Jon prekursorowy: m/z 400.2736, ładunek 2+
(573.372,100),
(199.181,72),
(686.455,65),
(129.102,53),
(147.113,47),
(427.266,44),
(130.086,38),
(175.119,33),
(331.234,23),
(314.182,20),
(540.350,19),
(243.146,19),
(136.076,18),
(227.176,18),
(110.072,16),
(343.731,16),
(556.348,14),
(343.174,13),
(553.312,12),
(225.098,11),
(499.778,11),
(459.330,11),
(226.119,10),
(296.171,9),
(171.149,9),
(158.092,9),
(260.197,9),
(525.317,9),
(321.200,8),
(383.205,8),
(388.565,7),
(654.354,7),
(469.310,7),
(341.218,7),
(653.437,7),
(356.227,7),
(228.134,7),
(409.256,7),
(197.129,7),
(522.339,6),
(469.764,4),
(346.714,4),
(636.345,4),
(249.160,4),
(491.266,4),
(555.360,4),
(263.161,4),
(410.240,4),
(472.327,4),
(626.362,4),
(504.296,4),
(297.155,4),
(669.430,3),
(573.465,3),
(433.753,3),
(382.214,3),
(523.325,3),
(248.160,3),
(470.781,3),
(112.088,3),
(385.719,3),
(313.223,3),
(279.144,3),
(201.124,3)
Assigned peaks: 147.11 -> y1 +K | 260.20 -> y2 +I | 331.23 -> y3 +A | 459.33 -> y4 +K | 573.37 -> y5 +N | 686.46 -> y6 +L | 343.73 -> y6^2+ | 227.18 -> b2 +LL | 341.22 -> b3 +N | 469.31 -> b4 +K | 540.35 -> b5 +A | 653.44 -> b6 +I | 129.10 -> y1-18 | 130.09 -> y1-17 | 556.35 -> y5-17 | 669.43 -> y6-17 | 522.34 -> b5-18 | 523.33 -> b5-17 | 199.18 -> a2 | 313.22 -> a3 | 228.13 -> int LN | 243.15 -> int NK | 314.18 -> int NKA | 356.23 -> int LNK | 427.27 -> int LNKA
Match: LLNKAIK
Reliability: almost certain, 99%
Molecular formula: C37H70N10O9; Intensity explained: 69%; Protein's organism: Homo sapiens; Measured neutral mass: 798.533 Da; Residues the ladder does not order: none

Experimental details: Taxonomy: Homo sapiens. Digestion protease: trypsin. Fragmented using HCD.